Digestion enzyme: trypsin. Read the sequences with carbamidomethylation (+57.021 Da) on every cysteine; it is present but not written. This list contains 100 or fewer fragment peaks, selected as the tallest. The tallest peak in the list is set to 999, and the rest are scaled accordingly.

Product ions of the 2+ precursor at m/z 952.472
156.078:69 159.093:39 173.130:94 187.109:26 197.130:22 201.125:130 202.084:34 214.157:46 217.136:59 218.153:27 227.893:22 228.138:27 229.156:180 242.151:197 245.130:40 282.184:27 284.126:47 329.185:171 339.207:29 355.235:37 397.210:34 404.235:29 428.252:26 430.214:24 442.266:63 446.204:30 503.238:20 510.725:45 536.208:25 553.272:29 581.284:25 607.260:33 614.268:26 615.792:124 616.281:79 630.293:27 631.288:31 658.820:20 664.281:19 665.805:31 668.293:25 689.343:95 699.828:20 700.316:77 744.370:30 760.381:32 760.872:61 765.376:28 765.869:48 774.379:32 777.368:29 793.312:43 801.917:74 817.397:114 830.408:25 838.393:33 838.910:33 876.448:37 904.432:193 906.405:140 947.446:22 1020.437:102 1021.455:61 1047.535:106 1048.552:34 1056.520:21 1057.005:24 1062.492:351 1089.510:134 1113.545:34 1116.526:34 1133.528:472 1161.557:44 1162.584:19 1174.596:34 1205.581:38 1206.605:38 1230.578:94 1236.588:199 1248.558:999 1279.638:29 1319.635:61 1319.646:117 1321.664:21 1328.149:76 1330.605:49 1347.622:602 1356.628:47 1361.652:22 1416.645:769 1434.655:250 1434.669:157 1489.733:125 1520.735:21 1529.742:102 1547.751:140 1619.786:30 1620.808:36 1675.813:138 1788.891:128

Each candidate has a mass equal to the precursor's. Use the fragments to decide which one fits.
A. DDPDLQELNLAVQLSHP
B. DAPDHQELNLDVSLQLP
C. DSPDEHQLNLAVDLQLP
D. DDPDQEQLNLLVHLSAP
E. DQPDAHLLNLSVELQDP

B
Looking at matched b and y ions, we get 1 for A, 18 for B, 8 for C, 2 for D and 2 for E.

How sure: confident
Annotated peaks:
b11	1248.558
b13-H2O	1416.645
b12	1347.622
b10	1133.528
b13	1434.655
int(LQ)	242.151
y2	229.156
int(SLQ)	329.185
b8	906.405
b14	1547.751
b15	1675.813
int(SL)	201.125
b16	1788.891
b14-H2O	1529.742
b9	1020.437
int(SL-CO)	173.130
y14-H2O 2+	801.917
int(SLQL)	442.266
a12	1319.635
b12-NH3	1330.605
b14-NH3 2+	765.869
b3	284.126
int(LQ-CO)	214.157
b9 2+	510.725
b7	793.312
int(LQL)	355.235
y14	1620.808
b15 2+	838.393
b14 2+	774.379
b12-NH3 2+	665.805
y3-H2O	339.207
b14-H2O 2+	765.376
int(LN)	228.138
int(VS)	187.109
int(VSLQ)	428.252
b5	536.208
b6	664.281